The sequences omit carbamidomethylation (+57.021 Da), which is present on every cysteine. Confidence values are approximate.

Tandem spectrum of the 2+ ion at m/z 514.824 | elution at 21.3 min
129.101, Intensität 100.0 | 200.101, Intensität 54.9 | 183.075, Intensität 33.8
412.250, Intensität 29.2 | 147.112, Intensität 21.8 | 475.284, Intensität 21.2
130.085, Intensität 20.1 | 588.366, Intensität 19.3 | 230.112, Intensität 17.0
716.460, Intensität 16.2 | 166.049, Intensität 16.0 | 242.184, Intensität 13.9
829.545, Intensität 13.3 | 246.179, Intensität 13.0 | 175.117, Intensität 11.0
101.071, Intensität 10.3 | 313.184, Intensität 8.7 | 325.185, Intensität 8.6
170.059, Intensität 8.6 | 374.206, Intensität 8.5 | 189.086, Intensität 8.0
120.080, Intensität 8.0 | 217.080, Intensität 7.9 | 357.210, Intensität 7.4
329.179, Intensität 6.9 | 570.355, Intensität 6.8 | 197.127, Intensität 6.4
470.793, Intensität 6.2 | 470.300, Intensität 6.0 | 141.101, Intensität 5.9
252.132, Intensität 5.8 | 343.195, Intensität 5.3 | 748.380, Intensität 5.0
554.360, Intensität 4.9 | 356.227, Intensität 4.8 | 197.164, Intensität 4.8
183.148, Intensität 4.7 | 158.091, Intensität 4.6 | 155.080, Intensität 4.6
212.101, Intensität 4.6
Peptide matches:
- AQLKITQVK (99%)
Elemental formula: C46H85N13O13
Monoisotopic mass: 1027.6390 Da
Share of listed intensity explained: 75%
Cleavages seen: 6 of 8
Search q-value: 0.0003
From protein: Large ribosomal subunit protein uL30 (rpmD, P46789)
Location: 2-10
Species: Streptomyces coelicolor
Residues the ladder does not order: A1-Q2, T6-Q7
Explained peaks:
| m/z | ion |
|---|---|
| 101.071 | Imm-Q |
| 129.101 | y1-18 |
| 130.085 | y1-17 |
| 147.112 | y1 |
| 183.075 | b2-17 |
| 200.101 | b2 |
| 212.101 | int. TQ-18 |
| 230.112 | int. TQ |
| 242.184 | int. LK |
| 246.179 | y2 |
| 313.184 | b3 |
| 325.185 | int. ITQ-18 |
| 329.179 | int. TQV |
| 343.195 | int. ITQ |
| 356.227 | y3-18 |
| 357.210 | y3-17 |
| 470.300 | y8-18(2+) |
| 470.793 | y8-17(2+) |
| 475.284 | y4 |
| 554.360 | b5 |
| 570.355 | y5-18 |
| 588.366 | y5 |
| 716.460 | y6 |
| 829.545 | y7 |

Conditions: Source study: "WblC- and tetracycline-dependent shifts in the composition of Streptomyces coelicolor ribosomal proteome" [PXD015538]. Species of origin: Streptomyces coelicolor A3(2). The sample: strain: A3(2); material: 70S ribosome fraction; genotype: wild type; treatment: untreated. Cleaved with trypsin. The spectra come from Q Exactive, and fragmentation was by HCD.